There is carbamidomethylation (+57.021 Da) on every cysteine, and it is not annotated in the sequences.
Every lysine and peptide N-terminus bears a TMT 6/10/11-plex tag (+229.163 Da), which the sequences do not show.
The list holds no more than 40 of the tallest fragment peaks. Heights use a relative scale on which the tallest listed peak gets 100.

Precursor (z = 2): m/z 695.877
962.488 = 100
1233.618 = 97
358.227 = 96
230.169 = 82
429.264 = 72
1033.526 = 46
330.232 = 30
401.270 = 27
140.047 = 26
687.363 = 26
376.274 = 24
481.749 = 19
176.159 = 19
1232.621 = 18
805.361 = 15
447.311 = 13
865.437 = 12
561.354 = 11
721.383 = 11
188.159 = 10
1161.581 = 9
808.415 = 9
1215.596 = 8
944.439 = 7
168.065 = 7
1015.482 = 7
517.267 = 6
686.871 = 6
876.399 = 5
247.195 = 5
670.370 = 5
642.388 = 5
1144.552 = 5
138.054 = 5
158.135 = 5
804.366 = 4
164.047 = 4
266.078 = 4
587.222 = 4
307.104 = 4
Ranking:
  QAPGSCNAK - 99%
Formula: C52[13C]8H101N15[15N]2O18S
Backbone bonds with an ion: 8 of 8
Source protein: Uncharacterized protein (NEMVEDRAFT_v1g213259, A7SJL2)
Protein positions: 718-726
Neutral mass: 1389.739 Da
Peak annotations:
whole tag: 230.169
a1: 330.232
b1: 358.227
y1: 376.274
a2: 401.270
b2: 429.264
y2: 447.311
y7²⁺: 481.749
y8²⁺: 517.267
y3: 561.354
PGSCNA internal: 587.222
b5: 670.370
prec-H2O²⁺: 686.871
prec-NH3²⁺: 687.363
y4: 721.383
y5: 808.415
y6: 865.437
b7: 944.439
y7: 962.488
b8: 1015.482
y8: 1033.526

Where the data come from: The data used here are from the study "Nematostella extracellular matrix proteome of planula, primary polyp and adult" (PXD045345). The sample was obtained from Nematostella vectensis. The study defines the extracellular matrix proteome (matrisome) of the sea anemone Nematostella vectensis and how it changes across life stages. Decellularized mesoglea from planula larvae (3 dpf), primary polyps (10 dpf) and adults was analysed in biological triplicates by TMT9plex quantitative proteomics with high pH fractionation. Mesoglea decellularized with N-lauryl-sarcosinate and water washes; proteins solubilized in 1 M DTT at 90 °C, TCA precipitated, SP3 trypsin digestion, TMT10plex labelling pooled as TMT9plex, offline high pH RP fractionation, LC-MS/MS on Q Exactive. The sample: material: decellularized mesoglea (extracellular matrix). Digestion of the proteins employed trypsin. These spectra were measured on Q Exactive.